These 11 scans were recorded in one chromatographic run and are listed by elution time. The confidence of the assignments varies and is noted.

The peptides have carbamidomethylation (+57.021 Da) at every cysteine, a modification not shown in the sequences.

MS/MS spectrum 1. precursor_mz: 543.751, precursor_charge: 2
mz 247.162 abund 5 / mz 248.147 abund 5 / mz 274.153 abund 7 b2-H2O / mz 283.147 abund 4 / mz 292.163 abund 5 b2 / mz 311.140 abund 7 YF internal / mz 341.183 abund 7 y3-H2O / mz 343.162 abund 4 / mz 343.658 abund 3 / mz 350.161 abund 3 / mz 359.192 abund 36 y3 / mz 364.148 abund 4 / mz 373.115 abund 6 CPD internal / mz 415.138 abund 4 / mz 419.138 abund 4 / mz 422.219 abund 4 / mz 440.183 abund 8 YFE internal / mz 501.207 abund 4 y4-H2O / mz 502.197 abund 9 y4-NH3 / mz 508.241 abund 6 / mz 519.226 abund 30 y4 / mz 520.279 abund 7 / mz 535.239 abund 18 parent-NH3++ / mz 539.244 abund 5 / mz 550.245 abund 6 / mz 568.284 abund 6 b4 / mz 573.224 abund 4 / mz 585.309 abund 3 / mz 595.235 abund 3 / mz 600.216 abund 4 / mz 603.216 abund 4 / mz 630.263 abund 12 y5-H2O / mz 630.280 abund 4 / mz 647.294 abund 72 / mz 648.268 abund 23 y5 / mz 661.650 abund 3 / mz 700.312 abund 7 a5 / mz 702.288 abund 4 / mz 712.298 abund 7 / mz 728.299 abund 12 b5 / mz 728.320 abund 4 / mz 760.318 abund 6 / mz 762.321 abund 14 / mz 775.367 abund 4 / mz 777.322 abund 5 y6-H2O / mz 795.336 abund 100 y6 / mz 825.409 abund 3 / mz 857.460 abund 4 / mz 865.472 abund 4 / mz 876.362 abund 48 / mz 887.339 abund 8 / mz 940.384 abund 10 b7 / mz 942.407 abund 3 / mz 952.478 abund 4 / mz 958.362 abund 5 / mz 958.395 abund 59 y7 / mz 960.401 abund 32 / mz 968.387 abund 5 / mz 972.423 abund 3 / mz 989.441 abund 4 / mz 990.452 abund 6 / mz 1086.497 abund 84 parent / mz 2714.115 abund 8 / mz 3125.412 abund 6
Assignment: KYFECPDK
Probability correct: 0.99
Theoretical neutral mass: 1085.4852 Da
Measured neutral mass: 1085.487 Da
Order taken from the database: P6-D7

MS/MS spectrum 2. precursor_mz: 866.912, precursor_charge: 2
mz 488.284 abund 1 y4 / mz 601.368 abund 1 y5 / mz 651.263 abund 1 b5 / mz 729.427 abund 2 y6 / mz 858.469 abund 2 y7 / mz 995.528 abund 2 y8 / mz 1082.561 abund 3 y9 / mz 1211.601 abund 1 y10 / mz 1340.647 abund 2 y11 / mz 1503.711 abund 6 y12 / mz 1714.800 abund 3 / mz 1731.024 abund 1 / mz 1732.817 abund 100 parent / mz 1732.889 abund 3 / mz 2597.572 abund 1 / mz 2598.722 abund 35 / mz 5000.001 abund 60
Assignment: TQYEESHEQIEALR
Probability correct: 0.90
Theoretical neutral mass: 1731.8064 Da
Measured neutral mass: 1731.809 Da
Order taken from the database: T1-Q2, E11-R14

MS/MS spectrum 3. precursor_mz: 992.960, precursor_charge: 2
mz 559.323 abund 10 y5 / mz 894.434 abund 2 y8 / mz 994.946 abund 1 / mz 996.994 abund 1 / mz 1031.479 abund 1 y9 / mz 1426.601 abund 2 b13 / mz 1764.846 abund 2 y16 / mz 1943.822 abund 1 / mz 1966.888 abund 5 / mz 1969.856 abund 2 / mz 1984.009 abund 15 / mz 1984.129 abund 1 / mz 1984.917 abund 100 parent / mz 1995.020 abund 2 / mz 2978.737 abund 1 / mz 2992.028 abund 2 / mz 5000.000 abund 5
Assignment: YGGGLQYTNHGYDPTVSR
Probability correct: 0.60
Measured neutral mass: 1983.905 Da

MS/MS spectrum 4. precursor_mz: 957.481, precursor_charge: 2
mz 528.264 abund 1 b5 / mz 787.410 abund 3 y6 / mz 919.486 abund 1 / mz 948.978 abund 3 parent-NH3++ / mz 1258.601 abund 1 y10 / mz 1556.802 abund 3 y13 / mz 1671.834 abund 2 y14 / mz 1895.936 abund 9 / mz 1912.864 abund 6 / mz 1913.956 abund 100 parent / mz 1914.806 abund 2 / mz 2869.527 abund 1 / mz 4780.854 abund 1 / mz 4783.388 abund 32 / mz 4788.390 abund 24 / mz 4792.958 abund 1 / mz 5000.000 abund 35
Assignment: ELDGLKNELDNQQLER
Probability correct: 0.90
Theoretical neutral mass: 1912.9490 Da
Measured neutral mass: 1912.947 Da
Order taken from the database: E1-L2, G4-L5, N7-D10, N11-R16

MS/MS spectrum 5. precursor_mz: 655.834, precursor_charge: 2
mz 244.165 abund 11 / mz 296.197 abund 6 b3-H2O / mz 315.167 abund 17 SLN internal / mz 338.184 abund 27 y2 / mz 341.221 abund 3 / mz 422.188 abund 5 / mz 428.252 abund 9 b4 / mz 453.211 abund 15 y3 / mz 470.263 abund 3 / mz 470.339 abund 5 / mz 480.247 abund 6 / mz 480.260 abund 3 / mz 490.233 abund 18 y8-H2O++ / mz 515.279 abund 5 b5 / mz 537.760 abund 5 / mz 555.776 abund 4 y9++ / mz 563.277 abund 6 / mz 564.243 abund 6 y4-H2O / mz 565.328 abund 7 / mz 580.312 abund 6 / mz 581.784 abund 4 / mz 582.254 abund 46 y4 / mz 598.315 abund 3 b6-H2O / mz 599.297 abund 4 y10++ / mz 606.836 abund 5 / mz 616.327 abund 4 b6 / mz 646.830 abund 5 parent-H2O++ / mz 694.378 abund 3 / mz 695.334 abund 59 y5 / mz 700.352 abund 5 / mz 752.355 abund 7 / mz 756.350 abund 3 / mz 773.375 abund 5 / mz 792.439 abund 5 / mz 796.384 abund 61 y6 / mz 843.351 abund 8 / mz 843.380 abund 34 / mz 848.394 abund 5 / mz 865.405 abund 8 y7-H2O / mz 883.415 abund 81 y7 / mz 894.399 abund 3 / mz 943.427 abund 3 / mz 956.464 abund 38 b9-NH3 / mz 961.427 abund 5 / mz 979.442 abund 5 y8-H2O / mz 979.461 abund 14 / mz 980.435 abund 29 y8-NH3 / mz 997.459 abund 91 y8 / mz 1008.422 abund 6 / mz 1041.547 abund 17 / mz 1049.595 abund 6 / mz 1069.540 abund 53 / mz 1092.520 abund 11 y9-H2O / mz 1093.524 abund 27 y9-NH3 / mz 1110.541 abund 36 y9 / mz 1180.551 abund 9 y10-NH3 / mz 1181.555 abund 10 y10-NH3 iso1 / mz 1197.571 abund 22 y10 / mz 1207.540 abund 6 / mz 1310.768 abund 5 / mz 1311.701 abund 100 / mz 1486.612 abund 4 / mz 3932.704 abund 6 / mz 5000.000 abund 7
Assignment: LSLNSTIEDYR
Probability correct: 0.99
Theoretical neutral mass: 1309.6514 Da
Measured neutral mass: 1309.653 Da
Order taken from the database: Y10-R11

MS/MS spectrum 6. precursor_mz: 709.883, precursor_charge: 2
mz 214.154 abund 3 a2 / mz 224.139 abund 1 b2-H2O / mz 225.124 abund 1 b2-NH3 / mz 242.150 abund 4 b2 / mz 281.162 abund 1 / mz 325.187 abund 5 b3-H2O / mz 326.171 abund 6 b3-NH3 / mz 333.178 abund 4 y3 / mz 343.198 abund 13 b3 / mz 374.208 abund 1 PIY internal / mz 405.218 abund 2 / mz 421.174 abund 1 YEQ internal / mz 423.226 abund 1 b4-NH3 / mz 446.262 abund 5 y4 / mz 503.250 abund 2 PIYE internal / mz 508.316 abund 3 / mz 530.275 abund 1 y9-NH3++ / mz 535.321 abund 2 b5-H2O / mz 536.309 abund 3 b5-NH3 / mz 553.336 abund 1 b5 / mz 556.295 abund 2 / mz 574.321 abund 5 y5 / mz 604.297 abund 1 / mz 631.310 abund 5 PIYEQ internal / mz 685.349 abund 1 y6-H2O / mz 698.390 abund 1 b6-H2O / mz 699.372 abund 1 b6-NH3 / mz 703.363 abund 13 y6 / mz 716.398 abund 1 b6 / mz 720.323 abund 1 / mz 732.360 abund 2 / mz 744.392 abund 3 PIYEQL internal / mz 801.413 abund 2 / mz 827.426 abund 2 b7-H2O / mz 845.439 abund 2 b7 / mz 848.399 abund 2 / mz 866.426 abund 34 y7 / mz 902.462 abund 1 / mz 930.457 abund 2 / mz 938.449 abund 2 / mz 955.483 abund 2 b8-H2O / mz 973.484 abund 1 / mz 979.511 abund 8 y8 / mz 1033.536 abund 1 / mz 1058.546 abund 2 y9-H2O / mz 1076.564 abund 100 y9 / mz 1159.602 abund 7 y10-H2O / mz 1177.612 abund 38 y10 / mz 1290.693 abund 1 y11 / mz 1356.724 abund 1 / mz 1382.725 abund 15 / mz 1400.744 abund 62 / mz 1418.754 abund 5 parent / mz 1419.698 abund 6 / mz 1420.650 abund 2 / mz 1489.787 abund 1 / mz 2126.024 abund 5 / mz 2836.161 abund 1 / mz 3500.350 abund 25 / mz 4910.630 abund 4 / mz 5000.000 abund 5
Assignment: QLTPIYEQLGEK
Probability correct: 0.99
Theoretical neutral mass: 1417.7453 Da
Measured neutral mass: 1417.751 Da
Order taken from the database: G10-K12

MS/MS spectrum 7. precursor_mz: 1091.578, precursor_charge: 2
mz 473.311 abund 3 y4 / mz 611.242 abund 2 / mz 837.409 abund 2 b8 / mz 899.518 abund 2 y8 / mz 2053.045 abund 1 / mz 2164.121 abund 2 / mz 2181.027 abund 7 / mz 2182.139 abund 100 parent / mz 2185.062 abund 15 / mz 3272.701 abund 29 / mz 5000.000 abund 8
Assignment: DATEHAVLADFIPISEPTKK
Probability correct: 0.60
Measured neutral mass: 2181.141 Da

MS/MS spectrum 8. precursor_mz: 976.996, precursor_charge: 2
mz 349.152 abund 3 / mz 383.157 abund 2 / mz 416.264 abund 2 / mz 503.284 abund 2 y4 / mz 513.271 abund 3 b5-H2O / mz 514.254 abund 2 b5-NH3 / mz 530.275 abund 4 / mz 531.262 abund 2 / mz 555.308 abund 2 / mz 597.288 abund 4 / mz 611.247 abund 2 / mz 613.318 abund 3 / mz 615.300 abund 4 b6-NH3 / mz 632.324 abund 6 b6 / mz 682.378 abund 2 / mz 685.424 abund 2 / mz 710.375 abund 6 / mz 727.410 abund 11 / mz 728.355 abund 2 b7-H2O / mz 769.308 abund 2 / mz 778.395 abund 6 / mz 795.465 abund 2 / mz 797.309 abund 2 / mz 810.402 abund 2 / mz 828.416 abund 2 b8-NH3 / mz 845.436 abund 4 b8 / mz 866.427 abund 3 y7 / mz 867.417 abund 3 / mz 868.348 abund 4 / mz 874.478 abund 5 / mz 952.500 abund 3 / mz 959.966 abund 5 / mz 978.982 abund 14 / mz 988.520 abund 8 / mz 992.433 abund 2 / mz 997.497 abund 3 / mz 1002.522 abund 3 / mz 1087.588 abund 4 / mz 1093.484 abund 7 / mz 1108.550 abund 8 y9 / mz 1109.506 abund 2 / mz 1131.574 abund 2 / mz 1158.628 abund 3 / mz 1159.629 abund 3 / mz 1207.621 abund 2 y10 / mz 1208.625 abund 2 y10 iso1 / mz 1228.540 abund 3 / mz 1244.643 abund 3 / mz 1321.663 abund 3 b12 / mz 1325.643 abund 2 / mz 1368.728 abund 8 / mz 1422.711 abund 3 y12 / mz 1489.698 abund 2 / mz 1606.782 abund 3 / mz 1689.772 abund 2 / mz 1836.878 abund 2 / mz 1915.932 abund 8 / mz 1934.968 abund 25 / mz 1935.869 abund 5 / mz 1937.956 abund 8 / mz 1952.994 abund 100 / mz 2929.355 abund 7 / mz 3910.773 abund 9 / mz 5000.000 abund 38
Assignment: QTSTLTNVELSFENEIK
Probability correct: 0.90
Theoretical neutral mass: 1951.9739 Da
Measured neutral mass: 1951.977 Da
Order taken from the database: Q1-L5, E9-L10, S11-F12, N14-K17

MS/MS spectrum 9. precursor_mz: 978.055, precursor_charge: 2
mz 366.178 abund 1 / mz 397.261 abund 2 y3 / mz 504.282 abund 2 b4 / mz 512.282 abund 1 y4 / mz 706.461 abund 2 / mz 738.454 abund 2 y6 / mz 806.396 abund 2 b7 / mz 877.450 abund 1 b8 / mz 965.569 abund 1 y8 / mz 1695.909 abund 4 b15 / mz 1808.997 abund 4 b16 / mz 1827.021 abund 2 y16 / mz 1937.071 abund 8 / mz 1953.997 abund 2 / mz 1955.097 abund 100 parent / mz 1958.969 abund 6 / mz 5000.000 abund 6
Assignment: KFEVNTSAIQVLIDHIK
Probability correct: 0.90
Theoretical neutral mass: 1954.0888 Da
Measured neutral mass: 1954.095 Da
Order taken from the database: F2-V4, N5-S7, Q10-V11

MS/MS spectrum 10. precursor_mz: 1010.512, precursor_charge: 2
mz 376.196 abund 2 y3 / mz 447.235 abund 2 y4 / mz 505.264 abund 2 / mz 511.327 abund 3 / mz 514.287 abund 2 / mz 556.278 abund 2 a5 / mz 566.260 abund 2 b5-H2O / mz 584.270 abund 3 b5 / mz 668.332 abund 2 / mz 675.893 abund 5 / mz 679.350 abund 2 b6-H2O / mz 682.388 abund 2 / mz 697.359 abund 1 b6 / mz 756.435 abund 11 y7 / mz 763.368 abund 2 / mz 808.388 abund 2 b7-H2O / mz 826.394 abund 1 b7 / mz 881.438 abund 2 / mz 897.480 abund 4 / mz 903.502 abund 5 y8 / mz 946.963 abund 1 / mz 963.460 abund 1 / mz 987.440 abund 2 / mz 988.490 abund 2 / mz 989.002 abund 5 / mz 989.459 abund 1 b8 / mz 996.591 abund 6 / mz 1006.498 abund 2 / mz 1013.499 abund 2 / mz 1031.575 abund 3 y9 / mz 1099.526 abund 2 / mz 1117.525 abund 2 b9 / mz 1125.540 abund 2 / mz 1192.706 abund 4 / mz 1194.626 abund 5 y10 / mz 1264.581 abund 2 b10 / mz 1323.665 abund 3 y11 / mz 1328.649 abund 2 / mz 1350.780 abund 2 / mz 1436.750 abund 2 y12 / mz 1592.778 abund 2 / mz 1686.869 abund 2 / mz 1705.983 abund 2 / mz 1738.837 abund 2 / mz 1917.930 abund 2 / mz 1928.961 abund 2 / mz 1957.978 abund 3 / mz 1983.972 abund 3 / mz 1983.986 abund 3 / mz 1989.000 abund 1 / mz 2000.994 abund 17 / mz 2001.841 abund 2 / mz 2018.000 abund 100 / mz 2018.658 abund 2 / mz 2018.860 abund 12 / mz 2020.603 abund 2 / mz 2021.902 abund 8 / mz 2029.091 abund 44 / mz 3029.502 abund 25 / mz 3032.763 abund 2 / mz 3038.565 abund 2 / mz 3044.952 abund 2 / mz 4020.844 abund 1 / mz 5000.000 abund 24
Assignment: ATTYFIEYQFPVIANSR
Probability correct: 0.90
Theoretical neutral mass: 2019.0102 Da
Measured neutral mass: 2019.009 Da
Order taken from the database: A1-F5, P11-I13, N15-R17

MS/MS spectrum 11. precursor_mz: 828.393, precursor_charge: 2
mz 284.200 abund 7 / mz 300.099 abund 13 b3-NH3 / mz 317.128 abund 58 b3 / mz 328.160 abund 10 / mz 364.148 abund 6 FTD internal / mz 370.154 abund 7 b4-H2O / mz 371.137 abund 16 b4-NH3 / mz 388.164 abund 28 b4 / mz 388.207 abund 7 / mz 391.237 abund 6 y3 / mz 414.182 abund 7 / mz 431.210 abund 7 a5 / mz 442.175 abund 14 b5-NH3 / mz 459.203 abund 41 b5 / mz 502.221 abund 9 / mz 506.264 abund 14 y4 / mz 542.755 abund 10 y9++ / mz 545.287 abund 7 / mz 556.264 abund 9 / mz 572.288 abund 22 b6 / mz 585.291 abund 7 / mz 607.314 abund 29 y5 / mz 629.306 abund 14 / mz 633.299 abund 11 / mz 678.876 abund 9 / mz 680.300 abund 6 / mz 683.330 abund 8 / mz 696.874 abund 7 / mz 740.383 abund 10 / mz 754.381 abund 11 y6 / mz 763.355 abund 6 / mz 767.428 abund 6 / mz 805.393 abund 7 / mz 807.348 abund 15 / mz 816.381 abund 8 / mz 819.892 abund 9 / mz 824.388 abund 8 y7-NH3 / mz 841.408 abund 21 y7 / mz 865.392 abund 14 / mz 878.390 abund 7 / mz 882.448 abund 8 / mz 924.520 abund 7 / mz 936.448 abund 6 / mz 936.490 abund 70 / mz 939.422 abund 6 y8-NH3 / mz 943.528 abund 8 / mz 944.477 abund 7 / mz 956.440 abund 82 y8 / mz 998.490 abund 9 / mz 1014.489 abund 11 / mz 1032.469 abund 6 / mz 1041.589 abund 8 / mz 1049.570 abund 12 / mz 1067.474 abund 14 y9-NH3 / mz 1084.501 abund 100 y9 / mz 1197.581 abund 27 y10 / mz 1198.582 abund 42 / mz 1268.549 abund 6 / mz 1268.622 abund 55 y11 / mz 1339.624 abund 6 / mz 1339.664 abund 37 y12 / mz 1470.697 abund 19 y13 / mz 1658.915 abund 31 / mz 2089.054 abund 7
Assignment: NAMAALQDSFTDLMK
Probability correct: 0.99
Theoretical neutral mass: 1654.7695 Da
Measured neutral mass: 1654.771 Da
Order taken from the database: N1-A2, L13-K15

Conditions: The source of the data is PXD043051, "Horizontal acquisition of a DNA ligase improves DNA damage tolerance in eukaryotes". Sampled organism(s): Adineta vaga. The digestion used trypsin. What were the spectra measured on? timsTOF Pro.